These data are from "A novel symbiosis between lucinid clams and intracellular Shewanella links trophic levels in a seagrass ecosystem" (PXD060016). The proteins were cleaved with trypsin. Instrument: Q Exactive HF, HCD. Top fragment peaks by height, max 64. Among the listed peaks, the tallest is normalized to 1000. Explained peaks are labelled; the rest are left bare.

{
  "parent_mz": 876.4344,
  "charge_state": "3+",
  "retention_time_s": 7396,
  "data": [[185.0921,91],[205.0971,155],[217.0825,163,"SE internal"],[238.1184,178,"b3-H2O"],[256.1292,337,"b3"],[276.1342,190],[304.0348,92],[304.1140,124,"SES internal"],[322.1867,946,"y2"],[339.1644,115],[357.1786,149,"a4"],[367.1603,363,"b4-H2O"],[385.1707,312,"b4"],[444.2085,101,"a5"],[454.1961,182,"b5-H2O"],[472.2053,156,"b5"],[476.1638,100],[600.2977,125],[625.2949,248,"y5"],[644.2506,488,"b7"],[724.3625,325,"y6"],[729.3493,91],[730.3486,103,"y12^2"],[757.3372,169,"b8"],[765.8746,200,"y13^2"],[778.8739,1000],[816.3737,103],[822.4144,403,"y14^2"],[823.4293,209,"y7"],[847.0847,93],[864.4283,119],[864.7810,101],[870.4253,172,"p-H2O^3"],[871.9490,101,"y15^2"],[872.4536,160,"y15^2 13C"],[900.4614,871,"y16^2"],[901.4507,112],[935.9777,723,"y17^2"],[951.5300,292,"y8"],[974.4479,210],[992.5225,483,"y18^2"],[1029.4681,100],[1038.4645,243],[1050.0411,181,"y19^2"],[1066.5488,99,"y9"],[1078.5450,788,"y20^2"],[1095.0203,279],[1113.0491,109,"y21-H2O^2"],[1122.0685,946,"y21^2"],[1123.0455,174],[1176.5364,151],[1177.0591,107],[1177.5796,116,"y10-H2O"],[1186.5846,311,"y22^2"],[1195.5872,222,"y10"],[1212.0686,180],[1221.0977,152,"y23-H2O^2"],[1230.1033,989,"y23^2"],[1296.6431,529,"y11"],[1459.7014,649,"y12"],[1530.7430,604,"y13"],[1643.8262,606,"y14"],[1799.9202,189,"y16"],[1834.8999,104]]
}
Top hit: [Delta:H(2)C(2)]-AASESGDLAGVLAYTEDKVVSTDFR (medium, 75%); or other (very low, 25%)
Observed mass: 2626.281 Da